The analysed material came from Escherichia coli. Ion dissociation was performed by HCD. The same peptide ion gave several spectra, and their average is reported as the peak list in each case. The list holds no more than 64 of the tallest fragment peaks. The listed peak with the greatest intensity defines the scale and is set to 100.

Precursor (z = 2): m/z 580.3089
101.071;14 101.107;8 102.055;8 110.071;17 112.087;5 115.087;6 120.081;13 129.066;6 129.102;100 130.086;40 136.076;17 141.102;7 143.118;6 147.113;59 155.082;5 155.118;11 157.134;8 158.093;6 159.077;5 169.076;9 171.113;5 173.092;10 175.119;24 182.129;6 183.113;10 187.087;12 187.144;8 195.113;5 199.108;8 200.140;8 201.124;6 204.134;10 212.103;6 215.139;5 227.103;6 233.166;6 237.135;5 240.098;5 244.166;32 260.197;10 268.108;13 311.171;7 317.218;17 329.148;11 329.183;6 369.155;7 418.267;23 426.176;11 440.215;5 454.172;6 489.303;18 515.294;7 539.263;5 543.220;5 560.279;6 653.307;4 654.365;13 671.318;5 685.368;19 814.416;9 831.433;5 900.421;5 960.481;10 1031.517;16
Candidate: KAEQWAT[Formyl]GLK (prob. 99%)
Matched intensity: 48%
Cleavages seen: 6 of 9
Source protein: Outer membrane porin F (ompF, P02931)
Protein positions: 232-241
Order not fixed by the main ion series: Q4-T7
Annotation:
ion	m/z
y1 +K	147.113
y2 +L	260.197
y3 +G	317.218
y7	831.433
y8 +E	960.481
y9 +A	1031.517
b2 +KA	200.140
b3 +E	329.183
b8	900.421
y1-H2O	129.102
y1-NH3	130.086
y6-H2O	685.368
y7-NH3	814.416
b2-H2O	182.129
b2-NH3	183.113
b3-H2O	311.171
b4-NH3	440.215
a1	101.107
internal-AEQ	329.148
Q immonium	101.071
E immonium	102.055